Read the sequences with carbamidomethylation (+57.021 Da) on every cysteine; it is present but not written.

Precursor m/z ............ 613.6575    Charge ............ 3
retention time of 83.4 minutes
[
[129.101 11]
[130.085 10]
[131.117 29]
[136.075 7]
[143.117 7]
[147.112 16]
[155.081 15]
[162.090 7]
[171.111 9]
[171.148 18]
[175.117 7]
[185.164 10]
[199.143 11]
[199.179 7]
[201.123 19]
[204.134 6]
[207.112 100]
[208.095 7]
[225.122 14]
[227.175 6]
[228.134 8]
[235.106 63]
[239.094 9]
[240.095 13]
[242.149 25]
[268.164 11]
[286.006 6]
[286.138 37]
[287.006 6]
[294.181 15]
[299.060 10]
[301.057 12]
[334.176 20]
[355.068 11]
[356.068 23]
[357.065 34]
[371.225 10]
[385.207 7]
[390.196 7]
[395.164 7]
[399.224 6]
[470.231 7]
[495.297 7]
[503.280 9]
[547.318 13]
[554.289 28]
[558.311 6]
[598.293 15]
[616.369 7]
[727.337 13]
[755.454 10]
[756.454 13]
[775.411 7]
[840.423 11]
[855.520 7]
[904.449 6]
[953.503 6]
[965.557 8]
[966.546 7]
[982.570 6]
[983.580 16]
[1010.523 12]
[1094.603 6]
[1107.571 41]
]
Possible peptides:
1. SFVVADIPGLIEGAHEGK | 99%
Mods: none | Elemental formula: C83H131N21O26 | Explained intensity: 47% | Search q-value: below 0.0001 | From protein: GTPase Obg (obg, A0A0K2GA07) | Residues: 207-224 | Taxon: Nitrospira moscoviensis
Matched peaks:
ion	m/z
y1-H2O	129.101
y1-NH3	130.085
y1	147.112
y2	204.134
a2	207.112
b2	235.106
int IPG	268.164
int VAD	286.138
b3	334.176
int VVAD	385.207
int EGAH	395.164
int VADI	399.224
y4	470.231
y11(2+)	554.289
y6	598.293
y7	727.337
y8	840.423
y9	953.503
y10	1010.523
b11-H2O	1094.603
y11	1107.571

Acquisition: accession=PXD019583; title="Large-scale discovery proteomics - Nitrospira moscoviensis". Source organism: Nitrospira moscoviensis. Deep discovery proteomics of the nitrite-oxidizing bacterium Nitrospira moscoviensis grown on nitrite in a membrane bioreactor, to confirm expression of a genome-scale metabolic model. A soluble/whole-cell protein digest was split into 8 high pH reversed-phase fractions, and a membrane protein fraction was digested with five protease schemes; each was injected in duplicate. Enzyme used for proteolysis: trypsin. Mass spectrometer: Q Exactive.